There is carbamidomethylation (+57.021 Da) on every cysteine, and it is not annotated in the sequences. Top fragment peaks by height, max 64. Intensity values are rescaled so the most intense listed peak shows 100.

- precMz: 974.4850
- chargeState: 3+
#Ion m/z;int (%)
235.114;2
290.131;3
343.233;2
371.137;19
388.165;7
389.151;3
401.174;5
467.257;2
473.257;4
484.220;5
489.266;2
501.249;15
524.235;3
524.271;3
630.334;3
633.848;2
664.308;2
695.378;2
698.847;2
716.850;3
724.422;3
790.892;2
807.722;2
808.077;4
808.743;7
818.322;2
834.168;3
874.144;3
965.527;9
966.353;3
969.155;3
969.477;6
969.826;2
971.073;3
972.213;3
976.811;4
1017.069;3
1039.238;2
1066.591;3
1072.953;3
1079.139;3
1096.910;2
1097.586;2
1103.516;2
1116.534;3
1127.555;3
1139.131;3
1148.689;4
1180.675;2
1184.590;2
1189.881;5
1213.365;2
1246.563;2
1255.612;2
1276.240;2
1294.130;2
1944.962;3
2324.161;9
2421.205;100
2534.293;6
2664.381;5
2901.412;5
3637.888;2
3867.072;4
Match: QMQLPPTLDPAAMTCSLTPSGHLWLR [90%]
PTMs: only the fixed ones; Intensity explained: 55%; Backbone bonds with an ion: 7 of 25; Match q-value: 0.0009; From protein: Heat shock protein beta-9 (Hspb9, Q9DAM3); Taxon: Mus musculus; Precursor neutral mass: 2920.433 Da; Order not fixed by the main ion series: Q1-Q3, P6-C15, S16-L17, P19-G21, H22-R26
Fragment assignments: 2421.205 [y22]; 371.137 [b3-17]; 501.249 [b4]; 965.527 [y8]; 2324.161 [y21]; 388.165 [b3]; 2534.293 [y23]; 484.220 [b4-17]; 473.257 [a4]; 1066.591 [y9]; 524.271 [int(PPTLD)]; 724.422 [y5]; 633.848 [y11^2]

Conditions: The sample was obtained from Mus musculus. Recorded for this sample: material: sperm from caudal epididymis; time: 8 weeks old; multiplexed genotypes: Tmem232 knockout and wild type. For digestion, trypsin was used. Recorded on timsTOF Pro. Processing: isotope clusters collapsed and converted to charge 1; other peaks left as measured.